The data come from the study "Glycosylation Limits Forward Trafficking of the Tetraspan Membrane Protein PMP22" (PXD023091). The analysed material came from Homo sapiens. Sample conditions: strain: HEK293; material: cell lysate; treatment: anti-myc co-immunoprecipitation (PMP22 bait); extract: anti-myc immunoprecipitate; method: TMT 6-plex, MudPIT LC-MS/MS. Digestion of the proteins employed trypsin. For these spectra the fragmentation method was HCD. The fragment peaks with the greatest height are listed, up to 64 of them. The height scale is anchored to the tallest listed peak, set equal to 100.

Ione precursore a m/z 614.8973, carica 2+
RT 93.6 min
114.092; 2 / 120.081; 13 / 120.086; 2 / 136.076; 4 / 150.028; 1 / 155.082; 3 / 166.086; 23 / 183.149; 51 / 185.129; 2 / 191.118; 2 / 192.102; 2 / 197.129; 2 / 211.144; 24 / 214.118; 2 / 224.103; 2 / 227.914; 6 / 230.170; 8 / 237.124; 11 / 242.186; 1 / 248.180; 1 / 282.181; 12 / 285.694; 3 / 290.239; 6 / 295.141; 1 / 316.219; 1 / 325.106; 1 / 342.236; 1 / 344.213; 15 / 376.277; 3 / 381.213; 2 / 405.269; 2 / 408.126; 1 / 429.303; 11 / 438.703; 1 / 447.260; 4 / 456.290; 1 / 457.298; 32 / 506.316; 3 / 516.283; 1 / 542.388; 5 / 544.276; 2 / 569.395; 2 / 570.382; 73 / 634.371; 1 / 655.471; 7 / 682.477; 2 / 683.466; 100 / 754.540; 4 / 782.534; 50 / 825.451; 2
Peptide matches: {"[+229.1629]-NILLVPIAF": "99%"}
Molecular formula: C58[13C]4H102N11[15N]O13
Cleavages seen: 7 of 8
Protein match: Ferrochelatase, mitochondrial (FECH, P22830)
Position in protein: 329-337
Species: Homo sapiens
Observed mass: 1227.780 Da
Order not fixed by the main ion series: P6-I7
Assigned peaks:
b4: 683.466
b3: 570.382
internal PI-CO: 183.149
b5: 782.534
b2: 457.298
internal PI: 211.144
y1: 166.086
b1: 344.213
imm. F: 120.081
internal PIA: 282.181
a2: 429.303
y2: 237.124
whole tag: 230.170
a4: 655.471
a3: 542.388
a5: 754.540
y4: 447.260
internal VP: 197.129
internal IA: 185.129
a1: 316.219